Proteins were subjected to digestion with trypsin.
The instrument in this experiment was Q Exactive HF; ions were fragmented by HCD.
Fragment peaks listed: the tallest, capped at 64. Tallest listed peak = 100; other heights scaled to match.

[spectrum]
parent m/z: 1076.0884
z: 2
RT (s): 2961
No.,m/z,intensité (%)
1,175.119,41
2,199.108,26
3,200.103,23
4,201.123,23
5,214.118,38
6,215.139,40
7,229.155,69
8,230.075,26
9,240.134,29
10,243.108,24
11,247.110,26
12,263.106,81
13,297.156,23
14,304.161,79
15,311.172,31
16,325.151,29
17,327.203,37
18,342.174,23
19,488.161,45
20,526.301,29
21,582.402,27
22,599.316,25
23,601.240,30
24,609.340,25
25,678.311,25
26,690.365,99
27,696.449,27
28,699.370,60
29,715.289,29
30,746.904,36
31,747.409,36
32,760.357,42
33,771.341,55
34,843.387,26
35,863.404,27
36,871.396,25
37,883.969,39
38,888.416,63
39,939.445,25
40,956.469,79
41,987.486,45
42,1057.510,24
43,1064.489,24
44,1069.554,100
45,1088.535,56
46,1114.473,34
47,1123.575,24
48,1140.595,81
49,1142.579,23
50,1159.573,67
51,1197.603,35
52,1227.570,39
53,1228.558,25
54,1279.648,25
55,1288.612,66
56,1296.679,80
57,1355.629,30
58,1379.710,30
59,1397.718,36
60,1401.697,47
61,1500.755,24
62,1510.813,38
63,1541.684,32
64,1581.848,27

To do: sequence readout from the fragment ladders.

At charge 2+, a precursor m/z of 1076.0884 gives a neutral mass of 2150.162 Da.

The b-ion series, read from the N-terminus, with a start of 1.007 (one proton):
b2 230.075: +229.068 = a gap that may be D + N (this step gives no order)
b4 488.161: +258.086 = possibly E + E
b5 601.240: +113.079 = L/I
b6 715.289: +114.049 = N
b7 843.387: +128.098 = K
b8 956.469: +113.082 = L/I
b9 1069.554: +113.085 = L/I
b10 1140.595: +71.041 = A
b11 1197.603: +57.008 = G
b12 1296.679: +99.076 = V
b13 1397.718: +101.039 = T
b14 1510.813: +113.095 = L/I
b15 1581.848: +71.035 = A
Spacing between the final b ion and MH+ minus water: 551.31 = an unresolved gap

Result: (229.068 Da)(258.086 Da)LNKLLAGVTLA(551.31 Da), incomplete where a mass is shown. Each L may be isoleucine.

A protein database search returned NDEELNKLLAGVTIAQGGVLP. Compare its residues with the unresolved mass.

Gap 229.068 -> ND (229.070)
Gap 258.086 -> EE (258.085)
Gap 551.31 -> QGGVLP (551.307)
Total: 2150.158 Da calculated, 2150.162 Da from the precursor.

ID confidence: 99%
Fragment matches:
| m/z | ion |
|---|---|
| 200.103 | AQ internal |
| 201.123 | VT internal |
| 214.118 | GGV internal |
| 215.139 | TI internal |
| 229.155 | y2 |
| 230.075 | b2 |
| 243.108 | QGG internal |
| 327.203 | GGVL internal |
| 488.161 | b4 |
| 599.316 | b11^2+ |
| 601.240 | b5 |
| 690.365 | b13-H2O^2+ |
| 699.370 | b13^2+ |
| 715.289 | b6 |
| 746.904 | b14-H2O^2+ |
| 747.409 | b14-NH3^2+ |
| 843.387 | b7 |
| 883.969 | b17^2+ |
| 939.445 | b8-NH3 |
| 956.469 | b8 |
| 1069.554 | b9 |
| 1123.575 | b10-NH3 |
| 1140.595 | b10 |
| 1197.603 | b11 |
| 1279.648 | b12-NH3 |
| 1296.679 | b12 |
| 1379.710 | b13-H2O |
| 1397.718 | b13 |
| 1510.813 | b14 |
| 1581.848 | b15 |